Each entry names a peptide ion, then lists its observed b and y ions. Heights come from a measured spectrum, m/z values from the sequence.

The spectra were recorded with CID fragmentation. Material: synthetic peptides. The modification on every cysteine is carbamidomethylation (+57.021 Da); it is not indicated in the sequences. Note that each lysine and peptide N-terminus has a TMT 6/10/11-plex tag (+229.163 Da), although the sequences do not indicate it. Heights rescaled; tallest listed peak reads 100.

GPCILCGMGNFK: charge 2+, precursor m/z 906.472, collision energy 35
(287.192,9)(b1) (376.276,35)(y1) (523.344,28)(y2) (544.275,33)(b3) (634.838,2)(y9²⁺) (637.387,17)(y3)
(657.359,72)(b4) (694.409,58)(y4) (714.854,1)(y10²⁺) (763.380,18)(y11²⁺) (770.443,76)(b5) (825.449,23)(y5)
(882.471,76)(y6) (930.474,35)(b6) (987.495,24)(b7) (1042.501,100)(y7) (1118.536,37)(b8) (1155.585,80)(y8)
(1175.557,14)(b9) (1268.669,18)(y9) (1289.600,33)(b10) (1428.700,5)(y10) (1436.669,25)(b11) (1525.753,25)(y11)

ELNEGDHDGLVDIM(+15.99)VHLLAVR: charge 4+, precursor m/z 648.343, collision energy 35
(286.200,3)(y5²⁺) (345.224,9)(y3) (354.729,10)(y6²⁺) (359.213,3)(b1) (404.264,5)(y7²⁺) (427.916,3)(y11³⁺)
(458.309,23)(y4) (465.611,3)(y12³⁺) (472.297,6)(b2) (477.781,8)(y8²⁺) (512.748,36)(b7²⁺) (522.961,12)(y14³⁺)
(534.323,52)(y9²⁺) (568.647,26)(y15³⁺) (570.262,44)(b8²⁺) (571.393,49)(y5) (586.340,14)(b3) (591.837,27)(y10²⁺)
(598.773,25)(b9²⁺) (606.989,12)(y16³⁺) (625.996,27)(y17³⁺) (655.315,14)(b10²⁺) (673.993,31)(b16³⁺) (697.913,6)(y12²⁺)
(704.849,21)(b11²⁺) (707.025,9)(y19³⁺) (708.452,29)(y6) (711.688,16)(b17³⁺) (715.382,22)(b4) (726.424,26)(y13²⁺)
(744.720,8)(y20³⁺) (749.382,19)(b18³⁺) (762.362,100)(b12²⁺) (772.404,10)(b5) (773.061,12)(b19³⁺) (783.937,22)(y14²⁺)
(806.084,22)(b20³⁺) (807.520,26)(y7) (818.904,16)(b13²⁺) (852.467,6)(y15²⁺) (887.431,25)(b6) (892.422,27)(b14²⁺)
(909.980,5)(y16²⁺) (938.491,4)(y17²⁺) (941.956,9)(b15²⁺) (954.555,5)(y8) (1003.012,3)(y18²⁺) (1010.486,3)(b16²⁺)
(1024.490,3)(b7) (1067.028,4)(b17²⁺) (1067.639,5)(y9) (1123.570,1)(b18²⁺) (1139.517,12)(b8)

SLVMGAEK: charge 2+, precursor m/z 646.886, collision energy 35
(317.202,32)(b1) (376.276,46)(y1) (430.286,60)(b2) (432.247,2)(y6²⁺) (488.789,1)(y7²⁺) (505.318,21)(y2)
(529.355,97)(b3) (576.355,18)(y3) (660.395,35)(b4) (717.417,17)(b5) (764.417,100)(y5) (788.454,18)(b6)
(863.486,47)(y6) (917.496,32)(b7) (976.570,21)(y7)

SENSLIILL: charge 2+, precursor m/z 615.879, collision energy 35
(245.186,33)(y2) (358.270,17)(y3) (760.404,8)(b5) (873.488,75)(b6) (986.572,100)(b7)

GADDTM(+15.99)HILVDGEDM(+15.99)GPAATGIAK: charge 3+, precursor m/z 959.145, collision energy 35
(358.229,8)(b2) (359.737,4)(y5²⁺) (376.276,56)(y1) (447.313,68)(y2) (473.256,4)(b3) (479.300,8)(y8²⁺)
(487.216,8)(b7²⁺) (507.811,8)(y9²⁺) (588.283,8)(b4) (617.418,12)(y4) (638.842,4)(y11²⁺) (689.330,8)(b5)
(731.874,20)(y13²⁺) (789.503,32)(y6) (800.380,4)(b13²⁺) (836.366,8)(b6) (857.893,96)(b14²⁺) (895.464,32)(y16²⁺)
(931.411,20)(b15²⁺) (973.425,28)(b7) (1008.448,8)(b17²⁺) (1014.615,100)(y9) (1043.967,64)(b18²⁺) (1079.485,4)(b19²⁺)
(1086.509,48)(b8) (1130.009,52)(b20²⁺) (1158.520,8)(b21²⁺) (1161.650,56)(y10) (1199.593,32)(b9) (1202.090,12)(y21²⁺)
(1250.580,44)(b23²⁺) (1259.604,8)(y22²⁺) (1276.677,40)(y11) (1295.122,4)(y23²⁺) (1298.661,28)(b10) (1405.719,8)(y12)
(1413.688,52)(b11) (1462.741,76)(y13) (1470.710,8)(b12) (1577.768,48)(y14) (1599.752,8)(b13) (1676.836,20)(y15)
(1714.779,12)(b14) (1789.920,16)(y16) (1861.815,4)(b15)

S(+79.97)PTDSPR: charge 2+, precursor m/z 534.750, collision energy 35
(175.119,19)(y1) (237.619,1)(y4²⁺) (272.172,18)(y2) (288.143,5)(y5²⁺) (336.669,3)(y6²⁺) (359.204,100)(y3)
(397.169,51)(b1) (474.231,14)(y4) (575.278,4)(y5) (595.269,5)(b3) (672.331,69)(y6) (710.296,80)(b4)
(797.328,12)(b5) (894.381,7)(b6)

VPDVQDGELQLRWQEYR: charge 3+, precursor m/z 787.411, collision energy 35
(329.239,17)(b1) (338.182,24)(y2) (467.225,1)(y3) (541.318,25)(b3) (595.283,2)(y4) (640.387,3)(b4)
(646.349,21)(y9²⁺) (739.381,55)(y11²⁺) (768.445,7)(b5) (781.363,3)(y5) (796.894,2)(y12²⁺) (860.924,2)(y13²⁺)
(883.472,34)(b6) (910.458,64)(y14²⁺) (940.494,1)(b7) (947.505,5)(b14²⁺) (967.971,2)(y15²⁺) (1012.026,30)(b15²⁺)
(1016.498,100)(y16²⁺) (1069.536,8)(b8) (1093.558,13)(b16²⁺) (1182.620,2)(b9) (1477.755,1)(y11)

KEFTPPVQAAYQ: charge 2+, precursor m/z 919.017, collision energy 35
(310.140,2)(y2) (580.273,3)(y5) (587.428,3)(b1) (629.384,9)(b7²⁺) (679.341,3)(y6) (693.413,30)(b8²⁺)
(716.471,3)(b2) (728.932,43)(b9²⁺) (764.450,100)(b10²⁺) (776.394,1)(y7) (845.982,69)(b11²⁺) (863.539,6)(b3)
(873.446,37)(y8) (964.587,43)(b4) (974.494,2)(y9) (1257.761,12)(b7) (1385.819,5)(b8) (1456.856,3)(b9)
(1527.894,5)(b10)

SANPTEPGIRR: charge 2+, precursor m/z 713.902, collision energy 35
(317.202,4)(b1) (388.239,5)(b2) (463.264,2)(y8²⁺) (501.326,2)(y4) (502.282,24)(b3) (520.286,2)(y9²⁺)
(555.804,8)(y10²⁺) (598.378,70)(y5) (599.335,21)(b4) (626.846,32)(b10²⁺) (727.421,1)(y6) (828.469,4)(y7)
(829.425,100)(b6) (925.521,10)(y8) (926.478,4)(b7) (983.500,2)(b8) (1039.564,2)(y9) (1096.584,5)(b9)
(1110.601,2)(y10) (1252.685,54)(b10)

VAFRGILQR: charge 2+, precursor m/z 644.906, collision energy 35
(303.178,3)(y2) (329.239,18)(b1) (352.226,3)(b4²⁺) (371.738,3)(y6²⁺) (380.737,4)(b5²⁺) (400.276,10)(b2)
(416.262,5)(y3) (437.279,5)(b6²⁺) (445.272,3)(y7²⁺) (480.791,54)(y8²⁺) (493.821,8)(b7²⁺) (529.346,9)(y4)
(547.344,9)(b3) (557.850,47)(b8²⁺) (586.367,100)(y5) (703.445,16)(b4) (742.468,5)(y6) (760.467,3)(b5)
(873.551,6)(b6) (889.537,8)(y7) (960.574,6)(y8) (986.635,10)(b7) (1114.693,83)(b8)

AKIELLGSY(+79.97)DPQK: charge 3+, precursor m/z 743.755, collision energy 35
(301.207,3)(b1) (329.736,2)(b2²⁺) (376.276,25)(y1) (386.278,3)(b3²⁺) (450.800,23)(b4²⁺) (504.334,2)(y2)
(507.342,17)(b5²⁺) (523.742,21)(y6²⁺) (552.252,1)(y7²⁺) (563.884,27)(b6²⁺) (592.394,14)(b7²⁺) (601.387,68)(y3)
(608.794,2)(y8²⁺) (635.910,5)(b8²⁺) (658.465,3)(b2) (665.336,5)(y9²⁺) (716.414,8)(y4) (729.858,2)(y10²⁺)
(757.425,3)(b9²⁺) (771.549,5)(b3) (814.939,100)(b10²⁺) (863.465,1)(b11²⁺) (900.592,3)(b4) (927.494,5)(b12²⁺)
(959.444,2)(y5) (1013.676,10)(b5) (1046.476,3)(y6) (1103.497,10)(y7) (1126.760,4)(b6) (1183.781,1)(b7)
(1216.581,2)(y8) (1329.665,23)(y9)

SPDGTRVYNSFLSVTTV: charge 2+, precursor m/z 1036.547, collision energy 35
(317.202,6)(b1) (414.255,2)(b2) (529.282,52)(b3) (586.303,2)(b4) (610.317,2)(b9²⁺) (619.366,2)(y6)
(653.833,8)(b10²⁺) (687.351,2)(b5) (727.367,24)(b11²⁺) (743.899,2)(y13²⁺) (766.435,3)(y7) (772.409,2)(y14²⁺)
(783.909,47)(b12²⁺) (827.425,100)(b13²⁺) (829.923,2)(y15²⁺) (843.452,5)(b6) (853.467,2)(y8) (876.960,44)(b14²⁺)
(878.449,4)(y16²⁺) (927.483,78)(b15²⁺) (942.521,6)(b7) (967.509,1)(y9) (978.007,19)(b16²⁺) (1105.584,6)(b8)
(1219.627,5)(b9) (1306.659,3)(b10) (1385.742,2)(y12) (1453.727,6)(b11) (1543.812,48)(y14) (1566.811,10)(b12)
(1653.843,5)(b13) (1752.912,6)(b14) (1755.891,13)(y16) (1853.959,1)(b15)

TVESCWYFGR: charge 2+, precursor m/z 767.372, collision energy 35
(232.140,2)(y2) (331.218,27)(b1) (379.209,8)(y3) (430.286,21)(b2) (542.272,15)(y4) (559.329,62)(b3)
(602.266,1)(y9²⁺) (646.361,18)(b4) (728.352,20)(y5) (806.392,45)(b5) (888.382,15)(y6) (975.414,100)(y7)
(992.471,56)(b6) (1104.457,47)(y8) (1155.534,49)(b7) (1203.525,52)(y9) (1302.603,14)(b8) (1359.624,23)(b9)

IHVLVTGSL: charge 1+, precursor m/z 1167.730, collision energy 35
(343.254,5)(b1) (480.313,32)(b2) (579.382,56)(b3) (589.356,2)(y6) (692.466,83)(b4) (791.534,100)(b5)
(825.483,19)(y8) (892.582,30)(b6) (949.603,25)(b7) (1036.635,32)(b8)